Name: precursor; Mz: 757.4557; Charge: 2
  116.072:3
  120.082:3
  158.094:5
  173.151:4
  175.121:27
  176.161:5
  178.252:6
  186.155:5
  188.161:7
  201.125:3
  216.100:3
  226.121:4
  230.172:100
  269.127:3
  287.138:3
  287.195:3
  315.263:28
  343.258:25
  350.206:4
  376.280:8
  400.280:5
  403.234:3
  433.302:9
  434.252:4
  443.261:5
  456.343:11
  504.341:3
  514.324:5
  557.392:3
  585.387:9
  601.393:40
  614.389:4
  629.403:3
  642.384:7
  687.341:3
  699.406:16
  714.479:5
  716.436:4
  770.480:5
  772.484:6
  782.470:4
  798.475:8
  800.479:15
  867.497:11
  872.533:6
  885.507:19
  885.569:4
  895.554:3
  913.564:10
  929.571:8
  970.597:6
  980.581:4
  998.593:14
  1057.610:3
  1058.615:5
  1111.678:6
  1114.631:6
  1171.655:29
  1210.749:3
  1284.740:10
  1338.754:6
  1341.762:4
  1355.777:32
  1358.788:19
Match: [TMT6plex]-IGGGQGVSLIVER
Confidence: 0.99
Alternative assignments: n/a
Monoisotopic mass: 1512.8827 Da; Precursor error: +9.4 ppm; Matched intensity: 57%; Cleavages seen: 12 of 12; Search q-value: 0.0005; Species: Desulfitobacterium hafniense; Neutral mass: 1512.897 Da; Order not fixed by the main ion series: none
Explained peaks: y1-NH3 158.094, y1 175.121, whole tag 230.172, y2-NH3 287.138, a1 315.263, b1 343.258, y6-NH3²⁺ 350.206, b2 400.280, y3 403.234, b4 514.324, a5 614.389, y5 629.403, b5 642.384, b6 699.406, y6 716.436, a7 770.480, b7 798.475, b8-H2O 867.497, y8 872.533, b8 885.507, a9 970.597, b9-H2O 980.581, b9 998.593, y10 1057.610, b10 1111.678, y11 1114.631, y12 1171.655, b11 1210.749

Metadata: The sample derives from Desulfitobacterium hafniense DCB-2. The sample: strain: DCB-2; material: cells; extract: OFF-Gel peptide fraction; fraction: 07. Enzyme used for proteolysis: trypsin. Spectra from Orbitrap Fusion Lumos, fragmentation method HCD.